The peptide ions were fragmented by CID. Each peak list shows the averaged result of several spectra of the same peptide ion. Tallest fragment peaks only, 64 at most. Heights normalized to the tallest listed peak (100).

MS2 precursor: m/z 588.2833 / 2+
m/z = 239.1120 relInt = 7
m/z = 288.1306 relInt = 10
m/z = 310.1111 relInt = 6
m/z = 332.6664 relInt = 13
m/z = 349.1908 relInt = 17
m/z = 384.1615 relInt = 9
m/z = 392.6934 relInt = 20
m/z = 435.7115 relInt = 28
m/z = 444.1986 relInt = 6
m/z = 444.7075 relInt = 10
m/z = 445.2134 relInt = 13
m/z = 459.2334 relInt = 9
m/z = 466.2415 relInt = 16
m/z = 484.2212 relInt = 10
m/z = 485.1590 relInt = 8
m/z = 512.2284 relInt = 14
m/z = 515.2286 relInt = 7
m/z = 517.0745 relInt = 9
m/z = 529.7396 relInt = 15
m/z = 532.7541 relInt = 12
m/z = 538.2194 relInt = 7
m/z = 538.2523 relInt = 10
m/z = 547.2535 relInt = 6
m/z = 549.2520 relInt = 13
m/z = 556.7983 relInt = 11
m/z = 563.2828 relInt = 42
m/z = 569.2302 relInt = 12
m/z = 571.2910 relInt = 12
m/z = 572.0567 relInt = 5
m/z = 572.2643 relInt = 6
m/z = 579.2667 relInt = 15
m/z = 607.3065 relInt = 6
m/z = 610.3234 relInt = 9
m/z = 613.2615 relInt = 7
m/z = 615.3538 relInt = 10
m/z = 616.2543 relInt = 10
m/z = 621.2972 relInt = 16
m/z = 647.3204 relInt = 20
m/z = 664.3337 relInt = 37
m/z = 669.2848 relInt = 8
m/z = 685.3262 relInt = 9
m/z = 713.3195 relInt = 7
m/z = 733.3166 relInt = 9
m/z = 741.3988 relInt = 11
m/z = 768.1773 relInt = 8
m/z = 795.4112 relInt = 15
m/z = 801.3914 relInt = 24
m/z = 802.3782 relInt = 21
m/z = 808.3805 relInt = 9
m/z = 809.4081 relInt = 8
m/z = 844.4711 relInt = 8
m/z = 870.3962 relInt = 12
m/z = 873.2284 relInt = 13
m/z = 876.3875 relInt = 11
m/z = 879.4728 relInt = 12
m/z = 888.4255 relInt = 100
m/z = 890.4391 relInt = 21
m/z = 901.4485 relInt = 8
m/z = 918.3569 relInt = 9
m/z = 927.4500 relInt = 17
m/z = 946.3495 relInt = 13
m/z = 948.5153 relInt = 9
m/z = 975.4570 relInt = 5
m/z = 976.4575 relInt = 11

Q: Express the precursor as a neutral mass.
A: The expression (m/z − 1.00728) × 2 evaluates to 1174.552 Da.

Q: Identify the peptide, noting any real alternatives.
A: {"TWSHTPQYR": 0.99}

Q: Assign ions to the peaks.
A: 466.2415 y3, 563.2828 y4, 664.3337 y5, 332.6664 y5++, 801.3914 y6, 888.4255 y7, 444.7075 y7++, 288.1306 b2, 512.2284 b4, 613.2615 b5, 647.3204 y5-NH3, 392.6934 y6-NH3++, 870.3962 y7-H2O, 435.7115 y7-H2O++, 484.2212 a4, 579.2667 precursor-H2O++, 239.1120 HT internal

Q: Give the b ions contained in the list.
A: b2, b4 and b5.

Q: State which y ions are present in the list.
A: y3, y4, y5, y6 and y7.